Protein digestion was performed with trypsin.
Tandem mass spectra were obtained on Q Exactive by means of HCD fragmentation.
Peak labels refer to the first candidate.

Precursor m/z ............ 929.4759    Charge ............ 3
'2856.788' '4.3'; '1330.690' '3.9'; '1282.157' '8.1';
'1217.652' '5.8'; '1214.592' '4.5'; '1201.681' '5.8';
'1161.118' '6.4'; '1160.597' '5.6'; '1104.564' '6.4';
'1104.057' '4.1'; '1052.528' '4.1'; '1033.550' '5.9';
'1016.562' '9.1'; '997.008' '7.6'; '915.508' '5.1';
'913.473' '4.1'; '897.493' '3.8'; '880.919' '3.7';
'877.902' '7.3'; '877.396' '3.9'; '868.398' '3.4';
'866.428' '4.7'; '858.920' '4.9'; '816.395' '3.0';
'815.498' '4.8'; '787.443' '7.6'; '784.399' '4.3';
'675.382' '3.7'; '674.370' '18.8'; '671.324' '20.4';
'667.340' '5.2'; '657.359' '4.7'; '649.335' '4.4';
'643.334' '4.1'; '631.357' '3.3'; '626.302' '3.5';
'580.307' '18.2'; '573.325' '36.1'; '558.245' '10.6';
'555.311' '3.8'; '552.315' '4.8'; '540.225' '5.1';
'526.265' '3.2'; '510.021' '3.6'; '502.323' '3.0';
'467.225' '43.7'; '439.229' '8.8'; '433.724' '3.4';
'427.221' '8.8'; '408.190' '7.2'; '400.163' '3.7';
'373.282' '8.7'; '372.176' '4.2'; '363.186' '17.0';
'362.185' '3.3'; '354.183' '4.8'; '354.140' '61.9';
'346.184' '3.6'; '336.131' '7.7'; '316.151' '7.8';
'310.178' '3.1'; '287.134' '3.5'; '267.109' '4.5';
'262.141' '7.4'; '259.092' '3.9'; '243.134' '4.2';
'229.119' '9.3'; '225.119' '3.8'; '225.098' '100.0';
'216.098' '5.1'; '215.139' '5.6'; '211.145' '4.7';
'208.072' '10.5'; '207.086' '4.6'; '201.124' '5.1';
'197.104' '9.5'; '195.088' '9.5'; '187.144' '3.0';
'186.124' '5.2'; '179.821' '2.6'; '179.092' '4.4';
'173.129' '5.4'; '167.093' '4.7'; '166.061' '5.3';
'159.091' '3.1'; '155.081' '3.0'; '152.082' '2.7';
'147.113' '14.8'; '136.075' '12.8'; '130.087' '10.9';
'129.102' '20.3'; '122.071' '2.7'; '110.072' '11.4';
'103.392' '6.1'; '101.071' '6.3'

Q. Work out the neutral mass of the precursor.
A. 2785.406 Da; that is (m/z − 1.00728) times 3.

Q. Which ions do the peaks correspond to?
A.
147.113: y1 +K
262.141: y2 +D
363.186: y3 +T
573.325: y5 +PL
674.370: y6 +T
787.443: y7 +I
915.508: y8 +Q
1016.562: y9 +T
1201.681: y11 +GK
1104.057: y20^2
1160.597: y21^2 +I
225.098: b2 +SH
354.140: b3 +E
467.225: b4 +L
580.307: b5 +I
667.340: b6 +S
866.428: b8 +QA
433.724: b8^2
526.265: b10^2 +QG
1214.592: b11 +Y
129.102: y1-H2O
130.087: y1-NH3
555.311: y5-H2O
897.493: y8-H2O
657.359: y12-NH3^2
207.086: b2-H2O
336.131: b3-H2O
649.335: b6-H2O
197.104: a2
439.229: a4
552.315: a5
173.129: IS-CO internal
186.124: GK internal
187.144: IT-CO internal
201.124: IS internal
211.145: PL internal
215.139: IT internal
216.098: SQ internal
243.134: EL internal
259.092: EE internal
267.109: HE internal
287.134: SQA internal
372.176: LEE internal
427.221: PLTD internal
101.071: imm Q
110.072: imm H
136.075: imm Y
1104.564: y20^2 isotope

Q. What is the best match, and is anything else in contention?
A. SHELISQAQGYLEEGKTQITPLTDK - 99%